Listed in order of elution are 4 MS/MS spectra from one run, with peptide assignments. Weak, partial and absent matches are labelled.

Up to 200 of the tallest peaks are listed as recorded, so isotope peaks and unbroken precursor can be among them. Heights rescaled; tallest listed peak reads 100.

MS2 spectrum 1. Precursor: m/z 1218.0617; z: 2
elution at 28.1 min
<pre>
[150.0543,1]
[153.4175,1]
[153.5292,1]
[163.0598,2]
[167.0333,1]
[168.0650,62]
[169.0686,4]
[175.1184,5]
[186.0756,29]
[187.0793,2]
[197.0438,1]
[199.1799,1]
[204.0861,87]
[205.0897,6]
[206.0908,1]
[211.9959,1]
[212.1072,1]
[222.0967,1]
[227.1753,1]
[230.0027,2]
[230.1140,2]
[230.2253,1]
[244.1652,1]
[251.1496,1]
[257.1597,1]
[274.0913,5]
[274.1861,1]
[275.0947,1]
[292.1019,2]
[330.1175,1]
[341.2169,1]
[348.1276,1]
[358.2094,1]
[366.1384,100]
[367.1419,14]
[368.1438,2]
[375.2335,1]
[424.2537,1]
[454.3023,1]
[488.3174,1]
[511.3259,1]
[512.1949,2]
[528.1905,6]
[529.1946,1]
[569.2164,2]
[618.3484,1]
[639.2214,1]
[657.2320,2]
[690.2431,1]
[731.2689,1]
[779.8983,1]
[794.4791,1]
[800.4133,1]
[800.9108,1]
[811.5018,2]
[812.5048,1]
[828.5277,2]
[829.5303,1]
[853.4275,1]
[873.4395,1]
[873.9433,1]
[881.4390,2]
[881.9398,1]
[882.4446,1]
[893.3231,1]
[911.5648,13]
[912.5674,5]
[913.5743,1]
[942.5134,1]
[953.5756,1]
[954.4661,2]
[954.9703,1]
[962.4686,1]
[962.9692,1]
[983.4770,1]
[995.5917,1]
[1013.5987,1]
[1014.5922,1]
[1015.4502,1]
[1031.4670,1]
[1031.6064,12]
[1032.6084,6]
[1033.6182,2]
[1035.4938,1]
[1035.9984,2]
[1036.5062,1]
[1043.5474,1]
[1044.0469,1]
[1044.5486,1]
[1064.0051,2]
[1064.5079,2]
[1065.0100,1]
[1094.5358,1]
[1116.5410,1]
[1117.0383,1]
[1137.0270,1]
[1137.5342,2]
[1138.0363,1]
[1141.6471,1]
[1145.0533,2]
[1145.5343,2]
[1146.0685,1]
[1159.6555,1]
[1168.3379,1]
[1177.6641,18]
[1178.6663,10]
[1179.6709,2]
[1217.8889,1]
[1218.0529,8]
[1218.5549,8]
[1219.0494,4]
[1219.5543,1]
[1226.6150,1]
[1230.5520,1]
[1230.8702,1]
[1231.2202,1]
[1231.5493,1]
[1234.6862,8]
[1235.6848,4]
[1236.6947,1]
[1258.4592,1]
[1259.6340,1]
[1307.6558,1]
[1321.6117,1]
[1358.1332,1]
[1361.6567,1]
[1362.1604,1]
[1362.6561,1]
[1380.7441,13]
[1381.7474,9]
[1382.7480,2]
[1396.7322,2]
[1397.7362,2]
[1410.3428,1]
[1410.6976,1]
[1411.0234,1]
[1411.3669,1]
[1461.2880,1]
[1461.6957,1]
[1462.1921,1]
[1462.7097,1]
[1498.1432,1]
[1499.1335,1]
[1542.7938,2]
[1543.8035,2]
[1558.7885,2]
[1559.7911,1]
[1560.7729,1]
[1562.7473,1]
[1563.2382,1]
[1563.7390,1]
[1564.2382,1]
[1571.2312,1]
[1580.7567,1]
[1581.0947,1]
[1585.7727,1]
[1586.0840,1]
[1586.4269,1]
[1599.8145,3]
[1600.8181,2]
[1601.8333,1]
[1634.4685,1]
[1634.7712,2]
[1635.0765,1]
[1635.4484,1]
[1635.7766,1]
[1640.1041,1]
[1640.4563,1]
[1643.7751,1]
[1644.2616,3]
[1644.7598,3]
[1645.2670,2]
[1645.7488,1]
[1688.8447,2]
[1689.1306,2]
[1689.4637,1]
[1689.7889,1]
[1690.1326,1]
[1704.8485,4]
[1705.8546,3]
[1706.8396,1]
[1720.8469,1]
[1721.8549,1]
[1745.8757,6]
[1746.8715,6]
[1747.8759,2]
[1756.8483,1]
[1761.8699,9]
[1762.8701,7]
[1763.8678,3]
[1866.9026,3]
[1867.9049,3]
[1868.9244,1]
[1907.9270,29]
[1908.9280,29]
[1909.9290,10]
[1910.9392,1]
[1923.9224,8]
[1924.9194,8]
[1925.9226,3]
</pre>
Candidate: LLNLTVR plus an N-glycan near 1607 Da; its composition is open (high, 90%)
Annotated peaks:
366.1384: HexHexNAc
204.0861: HexNAc
168.0650: HexNAc-2H2O
186.0756: HexNAc-H2O
1177.6641: Y1+Fuc
367.1419: HexHexNAc 13C
1380.7441: Y2+Fuc
1031.6064: Y1
1178.6663: Y1+Fuc 13C
1381.7474: Y2+Fuc 13C
1234.6862: Y2
205.0897: HexNAc 13C
528.1905: Hex2HexNAc
1032.6084: Y1 13C
175.1184: y1
169.0686: HexNAc-2H2O 13C
1235.6848: Y2 13C
1558.7885: Y4
1382.7480: Y2+Fuc 13C2
187.0793: HexNAc-H2O 13C
1179.6709: Y1+Fuc 13C2
1396.7322: Y3
368.1438: HexHexNAc 13C2
1397.7362: Y3 13C
828.5277: Y0
512.1949: HexHexNAcFuc
1033.6182: Y1 13C2
1559.7911: Y4 13C
1720.8469: Y5
829.5303: Y0 13C
529.1946: Hex2HexNAc 13C
341.2169: b3
1721.8549: Y5 13C
1236.6947: Y2 13C2
206.0908: HexNAc 13C2

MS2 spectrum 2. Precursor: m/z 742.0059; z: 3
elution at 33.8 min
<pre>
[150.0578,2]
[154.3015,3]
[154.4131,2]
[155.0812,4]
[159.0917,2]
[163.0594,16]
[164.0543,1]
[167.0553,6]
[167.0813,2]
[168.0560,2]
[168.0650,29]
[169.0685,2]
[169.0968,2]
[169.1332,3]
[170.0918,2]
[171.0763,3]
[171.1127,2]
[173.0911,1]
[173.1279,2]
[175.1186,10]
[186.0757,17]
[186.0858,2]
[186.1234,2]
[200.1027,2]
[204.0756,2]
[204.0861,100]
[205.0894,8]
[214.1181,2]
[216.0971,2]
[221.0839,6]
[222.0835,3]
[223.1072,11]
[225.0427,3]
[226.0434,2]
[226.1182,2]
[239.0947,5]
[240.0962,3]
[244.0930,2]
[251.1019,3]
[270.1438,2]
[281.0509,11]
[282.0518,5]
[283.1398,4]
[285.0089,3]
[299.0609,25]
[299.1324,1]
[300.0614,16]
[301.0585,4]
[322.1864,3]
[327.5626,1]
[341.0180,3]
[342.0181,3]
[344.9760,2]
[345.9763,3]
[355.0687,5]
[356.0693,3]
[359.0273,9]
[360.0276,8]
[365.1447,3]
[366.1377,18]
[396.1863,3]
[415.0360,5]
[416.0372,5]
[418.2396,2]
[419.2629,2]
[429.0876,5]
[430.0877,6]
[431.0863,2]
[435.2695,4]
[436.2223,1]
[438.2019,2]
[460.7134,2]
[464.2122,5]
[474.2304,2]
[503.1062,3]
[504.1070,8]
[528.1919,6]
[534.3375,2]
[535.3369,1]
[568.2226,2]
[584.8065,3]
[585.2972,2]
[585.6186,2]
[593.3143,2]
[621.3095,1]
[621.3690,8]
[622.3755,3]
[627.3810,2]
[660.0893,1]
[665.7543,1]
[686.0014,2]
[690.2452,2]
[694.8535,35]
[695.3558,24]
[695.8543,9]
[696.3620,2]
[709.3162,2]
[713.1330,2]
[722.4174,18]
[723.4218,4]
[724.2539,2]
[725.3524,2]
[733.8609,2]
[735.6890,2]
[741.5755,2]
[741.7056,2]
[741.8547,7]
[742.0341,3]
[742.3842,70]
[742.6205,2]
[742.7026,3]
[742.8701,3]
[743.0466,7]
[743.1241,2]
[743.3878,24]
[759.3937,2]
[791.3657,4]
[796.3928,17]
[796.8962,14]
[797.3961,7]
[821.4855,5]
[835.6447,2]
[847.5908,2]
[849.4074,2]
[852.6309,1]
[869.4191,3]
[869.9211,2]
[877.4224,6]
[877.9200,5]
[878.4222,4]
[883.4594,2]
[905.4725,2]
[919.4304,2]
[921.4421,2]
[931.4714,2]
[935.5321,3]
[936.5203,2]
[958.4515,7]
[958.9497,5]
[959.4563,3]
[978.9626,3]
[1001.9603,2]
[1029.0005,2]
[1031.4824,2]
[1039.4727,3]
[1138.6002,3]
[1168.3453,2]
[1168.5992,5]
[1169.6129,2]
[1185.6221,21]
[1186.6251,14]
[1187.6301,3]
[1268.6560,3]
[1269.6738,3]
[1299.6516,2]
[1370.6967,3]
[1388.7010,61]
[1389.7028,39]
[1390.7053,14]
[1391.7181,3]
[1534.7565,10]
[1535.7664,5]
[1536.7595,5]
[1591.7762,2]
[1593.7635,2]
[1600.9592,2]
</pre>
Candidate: SYN(+1038.38)VTSVLFR (high, 90%)
Annotated peaks:
204.0861: HexNAc
1388.7010: Y1
1389.7028: Y1 13C
694.8535: Y1^2
168.0650: HexNAc-2H2O
695.3558: Y1^2 13C
1185.6221: Y0
722.4174: y6
366.1377: HexHexNAc
186.0757: HexNAc-H2O
796.3928: Y2^2
1390.7053: Y1 13C2
1186.6251: Y0 13C
796.8962: Y2^2 13C
223.1072: a2
175.1186: y1
1534.7565: Y1+Fuc
695.8543: Y1^2 13C2
621.3690: y5
205.0894: HexNAc 13C
958.4515: Y4^2
797.3961: Y2^2 13C2
877.4224: Y3^2
528.1919: Hex2HexNAc
877.9200: Y3^2 13C
1535.7664: Y1+Fuc 13C
958.9497: Y4^2 13C
1536.7595: Y1+Fuc 13C2
464.2122: b4
821.4855: y7
878.4222: Y3^2 13C2
723.4218: y6 13C
435.2695: y3
622.3755: y5 13C
1391.7181: Y1 13C3
935.5321: y8
869.4191: Y2+Fuc^2
959.4563: Y4^2 13C2
251.1019: b2
1187.6301: Y0 13C2
365.1447: b3
1039.4727: Y5^2
322.1864: y2
696.3620: Y1^2 13C3
869.9211: Y2+Fuc^2 13C
186.1234: NV-CO internal
534.3375: y4
418.2396: y3-NH3
593.3143: Y0^2
1591.7762: Y2
214.1181: NV internal
169.0685: HexNAc-2H2O 13C
535.3369: y4 13C

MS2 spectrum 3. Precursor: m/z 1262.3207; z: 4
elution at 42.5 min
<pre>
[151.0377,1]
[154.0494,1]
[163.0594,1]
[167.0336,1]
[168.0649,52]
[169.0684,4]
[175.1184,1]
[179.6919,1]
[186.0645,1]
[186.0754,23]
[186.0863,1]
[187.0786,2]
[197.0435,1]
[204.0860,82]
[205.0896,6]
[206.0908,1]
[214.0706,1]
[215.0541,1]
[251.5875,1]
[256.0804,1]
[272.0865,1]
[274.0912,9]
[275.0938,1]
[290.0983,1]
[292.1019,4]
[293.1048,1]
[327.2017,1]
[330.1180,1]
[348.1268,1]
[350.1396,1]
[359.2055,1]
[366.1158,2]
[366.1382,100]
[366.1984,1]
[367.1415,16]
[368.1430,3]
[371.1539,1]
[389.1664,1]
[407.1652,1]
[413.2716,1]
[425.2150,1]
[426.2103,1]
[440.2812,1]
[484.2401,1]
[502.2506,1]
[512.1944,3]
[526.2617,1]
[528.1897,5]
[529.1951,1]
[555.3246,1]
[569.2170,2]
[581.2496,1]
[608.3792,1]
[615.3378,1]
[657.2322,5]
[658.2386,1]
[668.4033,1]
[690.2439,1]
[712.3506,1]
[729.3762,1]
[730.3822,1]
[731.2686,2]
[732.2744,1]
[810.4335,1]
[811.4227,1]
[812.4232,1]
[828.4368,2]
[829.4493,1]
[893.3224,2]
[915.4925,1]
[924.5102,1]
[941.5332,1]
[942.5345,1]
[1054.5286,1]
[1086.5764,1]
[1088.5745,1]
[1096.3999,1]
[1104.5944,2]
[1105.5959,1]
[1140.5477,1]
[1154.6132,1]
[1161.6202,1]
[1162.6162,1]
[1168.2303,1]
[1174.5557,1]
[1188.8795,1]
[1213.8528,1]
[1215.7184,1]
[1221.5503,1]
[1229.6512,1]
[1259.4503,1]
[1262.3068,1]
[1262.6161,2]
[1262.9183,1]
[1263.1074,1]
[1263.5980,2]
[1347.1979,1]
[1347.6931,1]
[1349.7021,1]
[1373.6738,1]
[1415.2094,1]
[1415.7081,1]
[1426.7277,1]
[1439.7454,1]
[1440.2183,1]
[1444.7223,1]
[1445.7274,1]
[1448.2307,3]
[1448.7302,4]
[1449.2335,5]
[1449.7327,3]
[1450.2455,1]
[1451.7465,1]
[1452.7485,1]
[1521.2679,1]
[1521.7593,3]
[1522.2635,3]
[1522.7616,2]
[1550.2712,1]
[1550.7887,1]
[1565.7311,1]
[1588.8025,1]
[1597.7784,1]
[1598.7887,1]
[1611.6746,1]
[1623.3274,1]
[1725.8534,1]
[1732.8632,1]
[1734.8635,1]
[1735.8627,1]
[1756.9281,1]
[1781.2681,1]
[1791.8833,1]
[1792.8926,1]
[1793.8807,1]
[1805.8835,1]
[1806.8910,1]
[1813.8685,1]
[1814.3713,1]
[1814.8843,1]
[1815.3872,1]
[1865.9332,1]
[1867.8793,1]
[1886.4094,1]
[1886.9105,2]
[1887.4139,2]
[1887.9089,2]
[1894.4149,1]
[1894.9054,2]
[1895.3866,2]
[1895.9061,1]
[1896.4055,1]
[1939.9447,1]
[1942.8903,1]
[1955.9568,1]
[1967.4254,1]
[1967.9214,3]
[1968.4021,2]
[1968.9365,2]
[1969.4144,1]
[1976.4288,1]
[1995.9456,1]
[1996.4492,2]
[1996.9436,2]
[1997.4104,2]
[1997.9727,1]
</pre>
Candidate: no confident match

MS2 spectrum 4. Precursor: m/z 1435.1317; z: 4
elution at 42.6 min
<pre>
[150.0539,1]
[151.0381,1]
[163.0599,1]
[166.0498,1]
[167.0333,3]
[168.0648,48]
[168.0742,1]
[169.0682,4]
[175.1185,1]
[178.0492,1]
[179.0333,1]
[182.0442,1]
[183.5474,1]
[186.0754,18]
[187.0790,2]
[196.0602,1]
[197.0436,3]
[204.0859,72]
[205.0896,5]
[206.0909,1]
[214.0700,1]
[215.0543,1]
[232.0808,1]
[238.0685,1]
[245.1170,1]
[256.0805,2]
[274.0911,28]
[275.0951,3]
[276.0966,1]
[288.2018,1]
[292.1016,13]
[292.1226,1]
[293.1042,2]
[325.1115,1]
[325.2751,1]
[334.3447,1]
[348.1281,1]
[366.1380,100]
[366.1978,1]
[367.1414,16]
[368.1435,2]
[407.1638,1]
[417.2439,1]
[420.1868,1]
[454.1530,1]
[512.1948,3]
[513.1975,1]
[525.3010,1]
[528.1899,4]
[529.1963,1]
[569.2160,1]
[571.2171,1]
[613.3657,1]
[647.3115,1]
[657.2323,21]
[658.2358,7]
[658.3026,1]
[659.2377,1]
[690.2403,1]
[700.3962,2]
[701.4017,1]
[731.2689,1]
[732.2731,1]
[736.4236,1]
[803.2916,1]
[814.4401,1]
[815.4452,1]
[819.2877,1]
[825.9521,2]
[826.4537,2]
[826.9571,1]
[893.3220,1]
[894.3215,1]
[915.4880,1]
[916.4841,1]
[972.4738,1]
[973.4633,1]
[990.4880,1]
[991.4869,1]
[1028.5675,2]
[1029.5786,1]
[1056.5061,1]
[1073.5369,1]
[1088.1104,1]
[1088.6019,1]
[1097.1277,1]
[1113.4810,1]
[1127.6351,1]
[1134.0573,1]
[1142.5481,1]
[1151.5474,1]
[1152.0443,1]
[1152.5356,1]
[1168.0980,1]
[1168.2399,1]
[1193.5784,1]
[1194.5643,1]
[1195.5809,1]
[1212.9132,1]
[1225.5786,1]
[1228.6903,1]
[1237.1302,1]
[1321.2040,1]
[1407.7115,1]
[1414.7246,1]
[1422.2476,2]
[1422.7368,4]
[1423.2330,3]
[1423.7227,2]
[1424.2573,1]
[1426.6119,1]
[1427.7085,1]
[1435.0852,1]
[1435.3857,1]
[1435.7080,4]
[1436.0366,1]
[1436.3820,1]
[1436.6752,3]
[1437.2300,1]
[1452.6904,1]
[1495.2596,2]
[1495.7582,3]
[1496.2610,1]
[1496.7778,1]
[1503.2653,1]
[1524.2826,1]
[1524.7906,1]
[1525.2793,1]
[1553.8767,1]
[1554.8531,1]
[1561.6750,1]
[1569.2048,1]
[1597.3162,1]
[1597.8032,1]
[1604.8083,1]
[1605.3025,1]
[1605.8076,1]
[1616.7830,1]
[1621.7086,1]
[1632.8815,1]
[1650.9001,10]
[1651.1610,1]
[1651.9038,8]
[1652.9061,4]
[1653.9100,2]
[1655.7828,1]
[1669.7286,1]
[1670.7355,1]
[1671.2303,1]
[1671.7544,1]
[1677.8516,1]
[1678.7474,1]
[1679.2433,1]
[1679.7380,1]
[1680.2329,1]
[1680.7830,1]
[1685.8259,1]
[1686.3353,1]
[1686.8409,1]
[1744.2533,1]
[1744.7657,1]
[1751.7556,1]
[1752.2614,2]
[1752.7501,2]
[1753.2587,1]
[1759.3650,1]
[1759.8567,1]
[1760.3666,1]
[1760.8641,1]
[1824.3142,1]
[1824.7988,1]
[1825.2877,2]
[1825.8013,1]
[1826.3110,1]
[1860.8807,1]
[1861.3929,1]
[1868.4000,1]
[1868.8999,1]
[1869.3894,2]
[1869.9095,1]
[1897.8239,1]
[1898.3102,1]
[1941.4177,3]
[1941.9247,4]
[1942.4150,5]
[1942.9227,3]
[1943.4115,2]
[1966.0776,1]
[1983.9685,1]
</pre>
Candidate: unidentified

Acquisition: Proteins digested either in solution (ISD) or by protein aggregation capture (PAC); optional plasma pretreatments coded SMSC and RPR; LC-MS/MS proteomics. Enzyme: trypsin. Fragmentation | HCD.